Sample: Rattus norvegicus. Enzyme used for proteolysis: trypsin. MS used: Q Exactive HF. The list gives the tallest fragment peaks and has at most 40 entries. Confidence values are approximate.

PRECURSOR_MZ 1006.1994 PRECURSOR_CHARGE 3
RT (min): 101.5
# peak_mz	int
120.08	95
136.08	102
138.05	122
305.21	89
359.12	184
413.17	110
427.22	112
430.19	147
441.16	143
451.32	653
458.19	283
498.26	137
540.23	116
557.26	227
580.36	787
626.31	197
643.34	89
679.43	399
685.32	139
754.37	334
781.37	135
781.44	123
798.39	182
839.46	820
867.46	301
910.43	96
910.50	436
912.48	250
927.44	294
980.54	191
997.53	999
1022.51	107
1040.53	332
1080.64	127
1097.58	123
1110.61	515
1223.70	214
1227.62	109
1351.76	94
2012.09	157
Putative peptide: QDDVVQLELPVTEAQQLLSAC[+57.0215]VEK[+304.2071] (99%)
PTMs: carbamidomethylation on C21 and a TMTpro tag on K24
Elemental formula: C124[13C]7H219N31[15N]2O45S
Monoisotopic mass: 3015.5759 Da
Error: +0.2 ppm
Matched intensity: 77%
Cleavages seen: 16 of 23
Species: Rattus norvegicus
Residues whose order the peaks leave open: Q1-D3, P10-Q15
What each peak is:
305.21 → whole tag
359.12 → b3
427.22 → PVTE internal
430.19 → a4
441.16 → b4-NH3
451.32 → y1
458.19 → b4
498.26 → PVTEA internal
540.23 → b5-NH3
557.26 → b5
580.36 → y2
626.31 → PVTEAQ internal
679.43 → y3
685.32 → b6
781.37 → b7-NH3
798.39 → b7
839.46 → y4
910.50 → y5
927.44 → b8
997.53 → y6
1022.51 → b9-H2O
1040.53 → b9
1110.61 → y7
1223.70 → y8
1351.76 → y9